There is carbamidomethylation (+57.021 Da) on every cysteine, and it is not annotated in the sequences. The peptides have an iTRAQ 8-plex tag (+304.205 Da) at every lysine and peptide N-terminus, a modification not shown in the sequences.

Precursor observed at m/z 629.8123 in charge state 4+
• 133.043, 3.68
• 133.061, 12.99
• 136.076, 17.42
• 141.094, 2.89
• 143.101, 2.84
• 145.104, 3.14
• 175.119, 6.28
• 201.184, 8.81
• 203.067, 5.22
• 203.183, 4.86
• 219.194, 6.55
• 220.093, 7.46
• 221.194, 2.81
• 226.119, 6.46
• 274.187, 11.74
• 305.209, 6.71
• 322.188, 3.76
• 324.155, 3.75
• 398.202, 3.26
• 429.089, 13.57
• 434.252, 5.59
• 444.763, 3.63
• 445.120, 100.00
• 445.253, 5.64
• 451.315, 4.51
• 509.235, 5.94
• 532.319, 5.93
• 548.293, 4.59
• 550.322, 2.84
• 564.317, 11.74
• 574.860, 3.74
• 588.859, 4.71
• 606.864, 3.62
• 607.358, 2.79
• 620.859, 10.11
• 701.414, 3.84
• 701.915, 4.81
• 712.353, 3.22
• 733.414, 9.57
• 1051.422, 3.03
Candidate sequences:
1) ENM[Oxidation]KLPQPPEGQCYSN (0.90)
Formula: C93[13C]14H170N28[15N]2O35S2; Matched intensity: 32%; Precursor neutral mass: 2515.220 Da
Fragment matches:
| m/z | ion |
|---|---|
| 136.08 | immonium Y |
| 133.06 | y1 |
| 564.32 | b4++ |
| 620.86 | b5++ |
| 733.41 | b7++ |
| 220.09 | y2 |
| 305.21 | cleaved tag |
| 509.24 | internal PPEGQ |
| 434.25 | b1 |
| 203.07 | y2-NH3 |
| 548.29 | b2 |
| 324.16 | internal PPE |
| 133.04 | immonium C(cam) |
| 1051.42 | y9 |

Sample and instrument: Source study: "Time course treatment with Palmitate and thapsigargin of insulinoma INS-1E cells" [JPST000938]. The sample was taken from Rattus rattus. The sample: material: INS-1E insulinoma cells; strain: INS-1E. Digestion enzyme: trypsin. Spectra were recorded on LTQ Orbitrap Velos using HCD fragmentation.